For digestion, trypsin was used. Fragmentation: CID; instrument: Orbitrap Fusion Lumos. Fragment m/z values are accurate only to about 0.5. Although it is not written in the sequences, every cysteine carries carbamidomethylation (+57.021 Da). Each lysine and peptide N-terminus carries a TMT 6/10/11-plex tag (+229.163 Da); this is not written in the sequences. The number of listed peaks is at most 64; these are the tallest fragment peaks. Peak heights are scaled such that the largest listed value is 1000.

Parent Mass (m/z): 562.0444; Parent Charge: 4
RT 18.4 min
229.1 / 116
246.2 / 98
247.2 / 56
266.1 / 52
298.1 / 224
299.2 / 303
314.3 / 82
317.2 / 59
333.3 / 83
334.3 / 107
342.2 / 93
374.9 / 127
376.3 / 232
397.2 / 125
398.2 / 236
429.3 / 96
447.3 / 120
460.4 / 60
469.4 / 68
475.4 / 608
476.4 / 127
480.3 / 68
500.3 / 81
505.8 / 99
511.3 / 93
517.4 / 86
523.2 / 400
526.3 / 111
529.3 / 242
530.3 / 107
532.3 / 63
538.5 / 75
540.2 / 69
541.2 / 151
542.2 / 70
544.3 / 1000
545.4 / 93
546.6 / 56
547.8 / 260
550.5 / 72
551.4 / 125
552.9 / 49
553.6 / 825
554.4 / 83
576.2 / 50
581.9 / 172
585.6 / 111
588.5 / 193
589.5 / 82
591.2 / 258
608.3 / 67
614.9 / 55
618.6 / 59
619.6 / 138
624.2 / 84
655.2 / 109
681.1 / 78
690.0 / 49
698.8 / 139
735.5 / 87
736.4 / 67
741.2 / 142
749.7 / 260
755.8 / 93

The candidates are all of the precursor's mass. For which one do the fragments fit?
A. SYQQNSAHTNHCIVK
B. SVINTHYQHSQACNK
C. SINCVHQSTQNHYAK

A. Ion matches (b and y): 21 for A, 10 for B and 8 for C.

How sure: 0.99
Peak labels: 317.2 b1 | 376.3 y1 | 475.4 y2 | 476.4 y2 isotope | 480.3 b2 | 553.6 b12 3+ | 588.5 y3 | 589.5 y3 isotope | 591.2 b3-NH3 or b13 3+ | 608.3 b3 | 619.6 y8 2+ | 624.2 b9 2+ or b14 3+ | 655.2 y9 2+ | 681.1 b10 2+ | 698.8 y10 2+ | 749.7 b11 2+